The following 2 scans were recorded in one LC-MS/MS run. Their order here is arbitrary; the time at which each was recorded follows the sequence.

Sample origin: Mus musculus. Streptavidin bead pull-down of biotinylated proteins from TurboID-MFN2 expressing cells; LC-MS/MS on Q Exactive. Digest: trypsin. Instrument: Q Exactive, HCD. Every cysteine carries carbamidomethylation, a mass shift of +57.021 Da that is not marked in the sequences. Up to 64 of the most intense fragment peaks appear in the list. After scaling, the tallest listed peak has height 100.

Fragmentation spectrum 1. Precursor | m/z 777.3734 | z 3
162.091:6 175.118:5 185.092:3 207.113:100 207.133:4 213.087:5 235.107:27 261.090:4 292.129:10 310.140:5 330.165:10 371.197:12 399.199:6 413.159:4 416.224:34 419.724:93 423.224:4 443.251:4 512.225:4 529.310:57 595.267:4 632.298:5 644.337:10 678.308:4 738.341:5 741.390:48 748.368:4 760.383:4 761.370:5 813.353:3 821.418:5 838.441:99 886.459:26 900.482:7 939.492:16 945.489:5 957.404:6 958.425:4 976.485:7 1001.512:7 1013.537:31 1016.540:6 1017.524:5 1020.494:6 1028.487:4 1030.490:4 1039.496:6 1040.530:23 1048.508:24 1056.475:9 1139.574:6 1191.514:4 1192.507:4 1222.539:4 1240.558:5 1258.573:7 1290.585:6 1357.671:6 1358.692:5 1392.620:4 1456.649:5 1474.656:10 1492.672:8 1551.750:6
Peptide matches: {"SFGSGTELGHW[+31.9898]VTTPPDIPGSR": "90%"}
Fragment matches: 175.118 -> y1, 185.092 -> int(PD-CO), 207.113 -> a2, 213.087 -> int(PD), 235.107 -> b2, 292.129 -> b3, 310.140 -> int(PPD), 371.197 -> y7²⁺, 399.199 -> y4-NH3, 413.159 -> int(GHW[+31.9898]), 416.224 -> y4, 419.724 -> y8²⁺, 423.224 -> int(PPDI), 512.225 -> int(GHW[+31.9898]V), 529.310 -> y5, 644.337 -> y6, 741.390 -> y7, 821.418 -> y8-NH3, 838.441 -> y8, 939.492 -> y9, 976.485 -> y18²⁺, 1039.496 -> y20-H2O²⁺, 1040.530 -> y10, 1048.508 -> y20²⁺, 1191.514 -> b11, 1192.507 -> b11+i, 1290.585 -> b12, 1357.671 -> y12, 1474.656 -> b14-H2O, 1492.672 -> b14, 1551.750 -> y14
tR = 38.5 min

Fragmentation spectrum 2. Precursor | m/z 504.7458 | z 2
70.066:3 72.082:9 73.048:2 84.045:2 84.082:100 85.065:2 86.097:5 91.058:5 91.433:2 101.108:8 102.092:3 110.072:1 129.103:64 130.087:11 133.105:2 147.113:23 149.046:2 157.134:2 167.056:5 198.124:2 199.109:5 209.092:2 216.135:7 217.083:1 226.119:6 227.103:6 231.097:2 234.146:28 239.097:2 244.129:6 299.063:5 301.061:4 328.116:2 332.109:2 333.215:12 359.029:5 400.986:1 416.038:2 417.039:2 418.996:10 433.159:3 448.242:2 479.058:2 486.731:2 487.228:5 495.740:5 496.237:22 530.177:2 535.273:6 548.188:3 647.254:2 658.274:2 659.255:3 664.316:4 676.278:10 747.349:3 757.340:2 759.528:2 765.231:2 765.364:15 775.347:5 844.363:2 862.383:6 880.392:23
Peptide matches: {"KDTESDVSK": "99%"}
Fragment matches: 72.082 -> imm(V), 84.045 -> imm(E-H2O), 84.082 -> imm(K-NH3), 101.108 -> a1, 129.103 -> y1-H2O, 130.087 -> y1-NH3, 147.113 -> y1, 216.135 -> a2, 217.083 -> int(DT), 226.119 -> b2-H2O, 227.103 -> b2-NH3, 231.097 -> int(TE), 234.146 -> y2, 244.129 -> b2, 332.109 -> int(ESD), 333.215 -> y3, 433.159 -> int(DTES), 448.242 -> y4, 495.740 -> parent-H2O²⁺, 496.237 -> parent-NH3²⁺, 535.273 -> y5, 658.274 -> b6-H2O, 659.255 -> b6-NH3, 664.316 -> y6, 676.278 -> b6, 747.349 -> y7-H2O, 757.340 -> b7-H2O, 765.364 -> y7, 775.347 -> b7, 844.363 -> b8-H2O, 862.383 -> b8, 880.392 -> y8
tR = 13.7 min